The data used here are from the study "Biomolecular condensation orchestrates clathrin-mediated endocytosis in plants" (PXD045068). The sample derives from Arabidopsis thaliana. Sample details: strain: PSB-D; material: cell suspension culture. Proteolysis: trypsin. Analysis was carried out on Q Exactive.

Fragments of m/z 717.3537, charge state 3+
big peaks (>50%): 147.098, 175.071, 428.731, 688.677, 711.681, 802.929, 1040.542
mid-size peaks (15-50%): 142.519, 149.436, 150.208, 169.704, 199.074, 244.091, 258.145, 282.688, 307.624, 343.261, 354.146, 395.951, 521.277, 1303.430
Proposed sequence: SSENQVAHKEPSHSIAATEK
Certainty: 60%
What each peak is: 1040.542 [y10], 802.929 [y15++], 711.681 [p-NH3+++], 428.731 [y8++], 175.071 [b2], 258.145 [y2-H2O], 244.091 [int. EN]